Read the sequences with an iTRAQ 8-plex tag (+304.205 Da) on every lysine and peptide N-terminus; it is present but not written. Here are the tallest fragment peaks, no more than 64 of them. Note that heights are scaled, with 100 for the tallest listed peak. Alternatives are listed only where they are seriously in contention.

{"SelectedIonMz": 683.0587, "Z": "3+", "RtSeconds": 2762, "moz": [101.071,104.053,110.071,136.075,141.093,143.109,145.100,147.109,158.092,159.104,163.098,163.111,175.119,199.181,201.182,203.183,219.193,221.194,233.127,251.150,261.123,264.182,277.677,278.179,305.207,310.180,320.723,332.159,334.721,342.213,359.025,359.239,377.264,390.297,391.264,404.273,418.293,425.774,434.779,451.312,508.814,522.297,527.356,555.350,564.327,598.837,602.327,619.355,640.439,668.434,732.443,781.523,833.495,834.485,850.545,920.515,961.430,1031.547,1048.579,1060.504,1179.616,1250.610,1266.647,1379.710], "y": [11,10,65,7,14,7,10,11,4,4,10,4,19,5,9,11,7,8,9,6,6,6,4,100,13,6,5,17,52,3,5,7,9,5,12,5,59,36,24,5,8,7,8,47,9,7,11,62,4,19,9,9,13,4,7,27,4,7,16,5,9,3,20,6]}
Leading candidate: IHLISMQSTIPYALR (confident, 99%)
Modified residues: only the fixed ones | Molecular formula: C86[13C]7H155N24[15N]O24S | Monoisotopic mass: 2046.1603 Da | Bonds covered: 13 of 14 | Residues the ladder does not order: A13-L14
Ions assigned: immonium Q 101.07 | immonium M 104.05 | immonium H 110.07 | immonium Y 136.08 | y1-17 158.09 | y1 175.12 | internal PY-28 233.13 | internal HL 251.15 | internal PY 261.12 | b2(2+) 278.18 | y5(2+) 310.18 | internal PYA 332.16 | b3(2+) 334.72 | y3-17 342.21 | y3 359.24 | a1 390.30 | b4(2+) 391.26 | b1 418.29 | b5-18(2+) 425.77 | b5(2+) 434.78 | y4 522.30 | a2 527.36 | b2 555.35 | b7(2+) 564.33 | b8-18(2+) 598.84 | y5-17 602.33 | y5 619.36 | a3 640.44 | b3 668.43 | y6 732.44 | b4 781.52 | y7 833.50 | b5-18 850.55 | y8 920.52 | y9-17 1031.55 | y9 1048.58 | y10 1179.62 | y11 1266.65 | y12 1379.71

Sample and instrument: The study asks how obesity changes the protein cargo of circulating small extracellular vesicles (sEVs) and how this affects breast cancer. Plasma sEVs from C57BL/6 mice fed a high fat diet or a matched control diet (4 female and 4 male each) were profiled by iTRAQ 8-plex quantitative proteomics, with all groups pooled into one labelled mixture. Sample details: organism: Mus musculus; strain: C57BL/6; material: circulating small extracellular vesicles from blood; extract: ultracentrifugation-purified small extracellular vesicles, tryptic peptides; diet: control diet and high fat diet samples mixed (iTRAQ). The peptides result from digestion with trypsin. Mass spectrometer used: Q Exactive.